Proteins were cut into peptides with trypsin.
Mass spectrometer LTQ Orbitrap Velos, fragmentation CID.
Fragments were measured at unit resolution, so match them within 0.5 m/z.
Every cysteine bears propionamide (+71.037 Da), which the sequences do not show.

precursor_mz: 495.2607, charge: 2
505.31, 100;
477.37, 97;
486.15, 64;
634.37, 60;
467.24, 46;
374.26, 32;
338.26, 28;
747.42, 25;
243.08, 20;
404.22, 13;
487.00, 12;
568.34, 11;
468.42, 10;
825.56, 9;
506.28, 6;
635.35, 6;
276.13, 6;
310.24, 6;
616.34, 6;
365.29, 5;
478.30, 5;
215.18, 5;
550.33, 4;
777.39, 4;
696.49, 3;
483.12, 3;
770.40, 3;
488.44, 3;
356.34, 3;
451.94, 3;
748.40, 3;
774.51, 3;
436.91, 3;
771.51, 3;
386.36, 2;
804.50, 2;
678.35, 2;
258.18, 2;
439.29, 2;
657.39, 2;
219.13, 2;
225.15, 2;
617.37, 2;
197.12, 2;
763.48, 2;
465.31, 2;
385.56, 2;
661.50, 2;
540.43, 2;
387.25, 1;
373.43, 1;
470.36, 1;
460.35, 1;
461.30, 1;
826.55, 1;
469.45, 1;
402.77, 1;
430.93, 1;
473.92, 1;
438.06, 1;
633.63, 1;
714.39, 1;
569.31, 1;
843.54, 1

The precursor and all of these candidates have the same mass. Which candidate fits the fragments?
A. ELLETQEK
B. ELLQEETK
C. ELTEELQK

ELLETQEK, choice A. Per candidate, the matched b and y ions number 11 for A, 8 for B and 5 for C.

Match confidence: 99%
Peak identities: a2 at 215.18 | b2-18 at 225.15 | b2 at 243.08 | y2-18 at 258.18 | y2 at 276.13 | b3-18 at 338.26 | b3 at 356.34 | y6^2 at 374.26 | y3 at 404.22 | b4-18 at 467.24 | b4-18 M+1 at 468.42 | prec-18^2 at 486.15 | y4 at 505.31 | y4 M+1 at 506.28 | b5-18 at 568.34 | b5-18 M+1 at 569.31 | y5-18 at 616.34 | y5 at 634.37 | y5 M+1 at 635.35 | b6-18 at 696.49 | y6 at 747.42 | y6 M+1 at 748.40